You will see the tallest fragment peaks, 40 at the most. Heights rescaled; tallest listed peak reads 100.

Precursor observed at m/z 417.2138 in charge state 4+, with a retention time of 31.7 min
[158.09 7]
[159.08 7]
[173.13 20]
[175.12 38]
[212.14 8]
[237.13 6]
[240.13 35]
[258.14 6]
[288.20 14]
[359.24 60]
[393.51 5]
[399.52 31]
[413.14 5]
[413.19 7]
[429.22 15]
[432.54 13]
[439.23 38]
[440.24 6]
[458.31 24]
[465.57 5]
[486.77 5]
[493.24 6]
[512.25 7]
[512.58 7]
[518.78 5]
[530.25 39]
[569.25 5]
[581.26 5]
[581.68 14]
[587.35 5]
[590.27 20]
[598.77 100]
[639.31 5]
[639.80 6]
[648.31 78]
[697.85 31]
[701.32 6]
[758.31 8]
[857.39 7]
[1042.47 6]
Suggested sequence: LGTVVHSDRFDTYR - 99%
Formula: C73H112N22O23
Calculated mass: 1664.8271 Da
From protein: Cell migration-inducing and hyaluronan-binding protein (Cemip, Q8BI06)
Residues: 198-211
Explained peaks:
- y1, 175.12
- y3, 439.23
- y5, 701.32
- y6^2, 429.22
- y8^2, 530.25
- y9^2, 598.77
- y9^3, 399.52
- y10^2, 648.31
- y10^3, 432.54
- y11^2, 697.85
- y11^3, 465.57
- y1-NH3, 158.09
- y8-NH3, 1042.47
- y9-NH3^2, 590.27
- y10-H2O^2, 639.31
- y10-NH3^2, 639.80
- internal GT, 159.08
- internal VH, 237.13
- internal GTV-H2O, 240.13
- internal GTV, 258.14

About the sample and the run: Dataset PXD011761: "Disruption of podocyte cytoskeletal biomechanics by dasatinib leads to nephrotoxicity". Organism of origin: Mus musculus. Lysates were immunoprecipitated with anti-phosphotyrosine beads, run on SDS-PAGE and digested in-gel with trypsin. Peptides were separated on a nanoLC C18 column (205 min gradient) and analysed on a Q Exactive in positive mode with data-dependent MS/MS. Sample details: strain: conditionally immortalized mouse podocyte line; material: differentiated podocytes (cultured cells); treatment: dasatinib; dose: 2 µM; time: 1 h treatment; extract: phosphotyrosine immunoprecipitation, in-gel trypsin digest. Proteins were digested with trypsin. Measured on Q Exactive.